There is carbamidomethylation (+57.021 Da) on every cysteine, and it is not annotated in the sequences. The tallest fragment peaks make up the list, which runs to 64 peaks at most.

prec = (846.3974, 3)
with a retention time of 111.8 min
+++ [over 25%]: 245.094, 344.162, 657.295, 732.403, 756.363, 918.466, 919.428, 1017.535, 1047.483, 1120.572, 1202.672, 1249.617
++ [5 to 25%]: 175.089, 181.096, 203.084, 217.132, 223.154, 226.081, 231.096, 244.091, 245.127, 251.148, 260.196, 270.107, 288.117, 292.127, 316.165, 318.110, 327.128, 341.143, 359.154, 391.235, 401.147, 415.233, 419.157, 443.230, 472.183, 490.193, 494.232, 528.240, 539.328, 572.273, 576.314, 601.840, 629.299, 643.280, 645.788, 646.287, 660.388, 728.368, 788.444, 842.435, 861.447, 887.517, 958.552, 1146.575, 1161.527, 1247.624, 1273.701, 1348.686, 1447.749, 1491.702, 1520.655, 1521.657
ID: HIDGAYVYQNETEVGEGVNAMIK (90%)
Modifications: none
Intensity explained: 46%
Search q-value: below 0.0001
From protein: aldose reductase (AKR1B1, A0A671YI04)
Taxon: Sparus aurata
Residues the ladder does not order: H1-I2, D3-A5, G17-V18, N19-A20, I22-K23
Peak labels:
y2: 260.196
y3: 391.235
y5: 576.314
y7: 732.403
y8: 861.447
y9: 918.466
y10: 1017.535
y11: 1146.575
y12: 1247.624
b2: 251.148
b5: 494.232
b6: 657.295
b7: 756.363
b8: 919.428
b9: 1047.483
b10: 1161.527
b11 2+: 645.788
b13: 1520.655
a2: 223.154
a6: 629.299
a7: 728.368
int DGA: 244.091
int GAY: 292.127
int AMI: 316.165
b11 2+ M+1: 646.287
b13 M+1: 1521.657
Looks chimeric with: MADTAPFAVQAEVTLK (2+, m/z 846.44): b2 203.084, b3 318.110, b4 419.157, b5 490.193, y6 660.388, y7 788.444, y8 887.517, y9 958.552, y11 1202.672, y12 1273.701

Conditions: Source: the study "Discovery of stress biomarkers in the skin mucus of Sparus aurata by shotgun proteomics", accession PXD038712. Source species: Sparus aurata. Sample details: material: skin mucus; treatment: hypoxia. The digest was prepared with trypsin. The experiment used Q Exactive as its mass spectrometer.